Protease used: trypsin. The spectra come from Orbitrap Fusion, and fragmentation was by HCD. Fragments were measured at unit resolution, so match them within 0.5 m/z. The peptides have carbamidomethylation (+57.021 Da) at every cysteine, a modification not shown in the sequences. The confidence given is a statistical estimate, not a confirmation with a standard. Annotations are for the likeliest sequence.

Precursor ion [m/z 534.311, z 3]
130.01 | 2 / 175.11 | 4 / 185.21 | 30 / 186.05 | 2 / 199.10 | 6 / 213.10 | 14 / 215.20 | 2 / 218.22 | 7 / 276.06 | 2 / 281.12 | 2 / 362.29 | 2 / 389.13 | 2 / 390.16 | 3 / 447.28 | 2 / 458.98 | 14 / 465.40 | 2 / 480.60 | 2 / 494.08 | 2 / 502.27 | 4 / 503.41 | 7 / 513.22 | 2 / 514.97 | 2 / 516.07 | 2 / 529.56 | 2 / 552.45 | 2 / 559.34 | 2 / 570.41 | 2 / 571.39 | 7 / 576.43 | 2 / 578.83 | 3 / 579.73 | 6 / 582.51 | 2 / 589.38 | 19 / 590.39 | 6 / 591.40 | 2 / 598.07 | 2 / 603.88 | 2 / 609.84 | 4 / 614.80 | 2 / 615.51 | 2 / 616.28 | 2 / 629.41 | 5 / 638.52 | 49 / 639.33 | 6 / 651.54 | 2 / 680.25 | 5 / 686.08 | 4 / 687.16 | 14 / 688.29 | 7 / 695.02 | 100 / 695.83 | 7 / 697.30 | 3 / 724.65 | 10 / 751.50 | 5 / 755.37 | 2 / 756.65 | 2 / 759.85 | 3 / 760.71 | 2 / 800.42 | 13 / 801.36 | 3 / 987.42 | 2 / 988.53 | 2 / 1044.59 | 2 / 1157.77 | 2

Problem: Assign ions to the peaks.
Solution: 175.11: y1 | 185.21: a2 | 213.10: b2 | 480.60: y8^2 | 516.07: y9^2 | 559.34: y10^2 | 589.38: y5 | 590.39: y5+i | 609.84: y11^2 | 638.52: y12^2 | 695.02: y13^2 | 751.50: y14^2

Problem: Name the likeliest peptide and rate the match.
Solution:
* VIIGTSAVRDPAFVR | 99%